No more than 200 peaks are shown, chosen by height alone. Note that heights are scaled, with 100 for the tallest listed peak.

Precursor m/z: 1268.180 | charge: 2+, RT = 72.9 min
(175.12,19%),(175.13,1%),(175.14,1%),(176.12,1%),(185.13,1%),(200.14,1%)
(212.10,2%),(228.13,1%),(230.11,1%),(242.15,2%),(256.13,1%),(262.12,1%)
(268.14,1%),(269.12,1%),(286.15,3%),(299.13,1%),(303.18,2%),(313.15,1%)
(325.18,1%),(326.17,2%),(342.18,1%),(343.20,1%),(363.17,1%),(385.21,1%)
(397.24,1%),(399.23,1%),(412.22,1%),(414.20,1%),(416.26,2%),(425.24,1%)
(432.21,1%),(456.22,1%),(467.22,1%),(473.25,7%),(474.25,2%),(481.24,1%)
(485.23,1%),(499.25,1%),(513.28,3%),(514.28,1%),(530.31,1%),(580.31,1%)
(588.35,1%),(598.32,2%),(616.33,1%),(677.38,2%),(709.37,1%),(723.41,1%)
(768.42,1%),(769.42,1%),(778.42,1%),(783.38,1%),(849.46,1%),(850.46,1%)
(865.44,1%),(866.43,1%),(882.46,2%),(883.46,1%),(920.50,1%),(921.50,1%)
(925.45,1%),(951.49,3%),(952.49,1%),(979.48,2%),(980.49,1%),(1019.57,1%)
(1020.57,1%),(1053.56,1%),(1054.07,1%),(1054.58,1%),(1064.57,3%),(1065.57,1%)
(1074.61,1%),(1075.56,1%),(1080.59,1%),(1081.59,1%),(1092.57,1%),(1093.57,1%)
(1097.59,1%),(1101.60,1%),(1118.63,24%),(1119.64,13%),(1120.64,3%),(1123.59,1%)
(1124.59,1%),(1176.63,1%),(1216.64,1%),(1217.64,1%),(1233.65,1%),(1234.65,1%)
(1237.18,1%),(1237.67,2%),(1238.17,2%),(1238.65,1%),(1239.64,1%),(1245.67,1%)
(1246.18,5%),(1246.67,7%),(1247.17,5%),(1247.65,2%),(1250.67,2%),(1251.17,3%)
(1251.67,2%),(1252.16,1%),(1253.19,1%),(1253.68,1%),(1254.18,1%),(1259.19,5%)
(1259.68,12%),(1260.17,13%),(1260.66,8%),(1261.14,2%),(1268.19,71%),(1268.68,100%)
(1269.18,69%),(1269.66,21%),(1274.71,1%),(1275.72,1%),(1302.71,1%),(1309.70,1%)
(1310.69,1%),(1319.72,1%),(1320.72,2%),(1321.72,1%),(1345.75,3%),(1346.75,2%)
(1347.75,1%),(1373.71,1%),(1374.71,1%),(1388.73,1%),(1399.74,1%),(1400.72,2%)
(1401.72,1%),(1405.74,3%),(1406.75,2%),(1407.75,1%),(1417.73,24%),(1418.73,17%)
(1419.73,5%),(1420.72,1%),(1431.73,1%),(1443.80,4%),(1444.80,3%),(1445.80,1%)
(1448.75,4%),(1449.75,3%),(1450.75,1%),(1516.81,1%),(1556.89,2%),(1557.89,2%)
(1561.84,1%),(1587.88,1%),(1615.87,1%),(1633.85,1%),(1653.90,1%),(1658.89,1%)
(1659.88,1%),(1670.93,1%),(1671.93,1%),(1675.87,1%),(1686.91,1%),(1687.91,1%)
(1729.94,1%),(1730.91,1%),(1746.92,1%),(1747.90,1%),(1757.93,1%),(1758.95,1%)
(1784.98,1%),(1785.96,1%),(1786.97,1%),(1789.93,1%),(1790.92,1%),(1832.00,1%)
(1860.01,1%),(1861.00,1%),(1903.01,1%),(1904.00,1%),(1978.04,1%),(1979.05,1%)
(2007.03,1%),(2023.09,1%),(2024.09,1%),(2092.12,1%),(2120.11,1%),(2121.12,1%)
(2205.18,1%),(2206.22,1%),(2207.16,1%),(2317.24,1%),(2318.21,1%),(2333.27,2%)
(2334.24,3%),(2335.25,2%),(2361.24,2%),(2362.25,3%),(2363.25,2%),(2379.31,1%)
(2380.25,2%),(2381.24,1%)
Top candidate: unidentified

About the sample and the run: Proteins were proteolysed with trypsin. Frag. method: HCD.